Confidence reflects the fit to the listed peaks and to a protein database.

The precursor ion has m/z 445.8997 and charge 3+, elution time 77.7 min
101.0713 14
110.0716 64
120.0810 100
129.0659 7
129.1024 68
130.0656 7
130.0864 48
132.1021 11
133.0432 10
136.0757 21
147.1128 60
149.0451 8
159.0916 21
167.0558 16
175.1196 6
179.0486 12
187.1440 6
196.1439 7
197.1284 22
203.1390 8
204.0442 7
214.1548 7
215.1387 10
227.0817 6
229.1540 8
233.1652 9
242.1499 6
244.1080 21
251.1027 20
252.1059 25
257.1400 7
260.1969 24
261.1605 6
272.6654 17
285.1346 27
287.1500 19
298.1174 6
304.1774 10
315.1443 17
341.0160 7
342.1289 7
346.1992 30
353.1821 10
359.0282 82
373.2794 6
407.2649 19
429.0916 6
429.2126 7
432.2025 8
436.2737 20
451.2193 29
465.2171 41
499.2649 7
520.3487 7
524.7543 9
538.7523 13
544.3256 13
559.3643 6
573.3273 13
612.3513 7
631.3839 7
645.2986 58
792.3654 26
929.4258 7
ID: FRPEDFHFLK 0.99
Modifications: none
Chemical formula: C65H90N16O15
Matched intensity: 56%
Cleavages seen: 6 of 9
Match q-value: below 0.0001
Taxon: Nematostella vectensis
Observed mass: 1334.677 Da
Residues whose order the peaks leave open: F1-R2, P3-D5
Peak labels: {"H immonium": 110.0716, "F immonium": 120.0810, "y1-H2O+": 129.1024, "y1-NH3+": 130.0864, "y1+": 147.1128, "int FL-CO": 233.1652, "int FH-CO": 257.1400, "y2+": 260.1969, "int FL": 261.1605, "y4++": 272.6654, "int FH": 285.1346, "b2-NH3+": 287.1500, "b2+": 304.1774, "int PED": 342.1289, "y5++": 346.1992, "y3+": 407.2649, "int FHF": 432.2025, "b7++": 465.2171, "b8++": 538.7523, "y4+": 544.3256, "b5+": 645.2986, "b6+": 792.3654, "b7+": 929.4258}

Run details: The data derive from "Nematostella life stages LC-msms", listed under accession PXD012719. Sample organism: Nematostella vectensis. Proteolysis was carried out with trypsin. Measured on Q Exactive (HCD).